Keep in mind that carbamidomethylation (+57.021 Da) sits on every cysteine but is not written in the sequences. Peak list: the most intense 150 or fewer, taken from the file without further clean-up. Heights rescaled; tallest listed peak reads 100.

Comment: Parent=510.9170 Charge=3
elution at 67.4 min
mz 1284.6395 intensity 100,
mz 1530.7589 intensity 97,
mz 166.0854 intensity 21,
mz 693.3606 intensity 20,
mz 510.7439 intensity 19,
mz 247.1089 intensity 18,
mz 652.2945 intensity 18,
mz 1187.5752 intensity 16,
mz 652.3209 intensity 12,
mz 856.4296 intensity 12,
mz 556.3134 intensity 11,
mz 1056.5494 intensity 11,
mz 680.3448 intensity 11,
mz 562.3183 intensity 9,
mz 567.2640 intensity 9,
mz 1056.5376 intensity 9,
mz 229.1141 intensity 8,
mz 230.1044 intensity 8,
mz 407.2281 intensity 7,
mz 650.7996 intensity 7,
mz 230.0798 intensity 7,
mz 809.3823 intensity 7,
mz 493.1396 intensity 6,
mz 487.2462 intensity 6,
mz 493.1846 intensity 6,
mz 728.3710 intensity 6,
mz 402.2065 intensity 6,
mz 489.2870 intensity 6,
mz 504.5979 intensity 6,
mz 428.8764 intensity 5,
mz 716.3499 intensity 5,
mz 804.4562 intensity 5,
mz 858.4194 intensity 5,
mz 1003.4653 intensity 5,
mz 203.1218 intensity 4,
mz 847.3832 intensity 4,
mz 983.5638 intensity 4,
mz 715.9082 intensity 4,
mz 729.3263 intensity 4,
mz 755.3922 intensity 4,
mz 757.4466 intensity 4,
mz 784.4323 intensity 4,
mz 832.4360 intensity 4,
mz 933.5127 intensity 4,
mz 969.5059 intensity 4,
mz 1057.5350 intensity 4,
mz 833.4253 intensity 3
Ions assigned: 556.3134 y(4) | 693.3606 y(5) +H | 856.4296 y(6) +Y | 969.5059 y(7) +L | 1056.5376 y(8) +S | 1187.5752 y(9) +M | 1284.6395 y(10) +P | 716.3499 y(11)++ +M(ox) | 247.1089 b(2) +VM(ox) | 1057.5350 y(8) iso1
Candidate: VM(ox)PMSLYHHLMR
Posterior probability: 99%
Lower-ranked matches: none found
PTMs: oxidation on M2
Matched intensity: 36%
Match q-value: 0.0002
Protein: PDZ domain-containing protein (D915_003559, A0A4E0RDX9)
Position in protein: 250-261
Taxon: Fasciola hepatica
Neutral mass: 1529.729 Da
Order not fixed by the main ion series: H9-R12

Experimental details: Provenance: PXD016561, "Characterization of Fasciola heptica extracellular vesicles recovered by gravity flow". The sample originates from Fasciola hepatica. Sample conditions: material: extracellular vesicles from excretory-secretory products; time: adult stage, 5 h culture; extract: gravity flow dialysis isolation. Proteolytic enzyme: trypsin.